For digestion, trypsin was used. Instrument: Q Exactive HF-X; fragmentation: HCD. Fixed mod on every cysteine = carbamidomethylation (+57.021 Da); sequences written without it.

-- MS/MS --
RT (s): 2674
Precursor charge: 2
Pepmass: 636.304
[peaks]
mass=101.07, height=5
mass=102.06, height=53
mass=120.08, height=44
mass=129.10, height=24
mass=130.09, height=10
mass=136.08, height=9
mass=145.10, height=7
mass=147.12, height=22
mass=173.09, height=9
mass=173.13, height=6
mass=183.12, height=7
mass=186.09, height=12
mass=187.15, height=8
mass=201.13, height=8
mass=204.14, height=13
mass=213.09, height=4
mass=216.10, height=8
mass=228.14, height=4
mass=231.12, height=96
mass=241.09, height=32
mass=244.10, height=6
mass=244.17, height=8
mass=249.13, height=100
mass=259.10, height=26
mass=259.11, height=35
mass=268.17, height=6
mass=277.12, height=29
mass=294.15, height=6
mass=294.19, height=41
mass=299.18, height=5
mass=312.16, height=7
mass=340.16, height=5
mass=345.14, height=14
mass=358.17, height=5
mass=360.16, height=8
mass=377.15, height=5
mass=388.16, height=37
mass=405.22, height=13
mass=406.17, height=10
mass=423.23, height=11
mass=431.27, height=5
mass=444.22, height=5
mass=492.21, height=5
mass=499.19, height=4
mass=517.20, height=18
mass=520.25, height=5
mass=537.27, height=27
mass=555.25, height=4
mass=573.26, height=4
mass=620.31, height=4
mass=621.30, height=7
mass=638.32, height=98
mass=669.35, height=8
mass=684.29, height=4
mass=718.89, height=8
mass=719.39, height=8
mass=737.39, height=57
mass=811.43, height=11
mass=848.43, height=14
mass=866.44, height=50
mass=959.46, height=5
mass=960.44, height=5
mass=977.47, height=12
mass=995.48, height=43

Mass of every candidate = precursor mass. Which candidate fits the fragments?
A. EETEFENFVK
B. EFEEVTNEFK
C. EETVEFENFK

Choice B, EFEEVTNEFK. b and y ions with a match: 2 for A, 9 for B and 4 for C.

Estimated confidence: 99%
Explained peaks: 102.06 = a1, 120.08 = imm. F, 129.10 = y1-H2O, 130.09 = y1-NH3, 147.12 = y1, 173.13 = int. VT-CO, 183.12 = int. VT-H2O, 201.13 = int. VT, 216.10 = int. TN, 241.09 = int. EE-H2O, 244.10 = int. NE, 249.13 = a2, 259.10 = int. EE, 259.11 = b2-H2O, 277.12 = b2, 294.19 = y2, 340.16 = int. EEV-H2O, 345.14 = int. TNE, 358.17 = int. EEV, 388.16 = b3-H2O, 405.22 = y3-H2O, 406.17 = b3, 423.23 = y3, 444.22 = int. EVTN, 492.21 = int. TNEF, 517.20 = b4-H2O, 520.25 = y4-NH3, 537.27 = y4, 620.31 = y5-H2O, 621.30 = y5-NH3, 638.32 = y5, 719.39 = y6-H2O, 737.39 = y6, 848.43 = y7-H2O, 866.44 = y7, 977.47 = y8-H2O, 995.48 = y8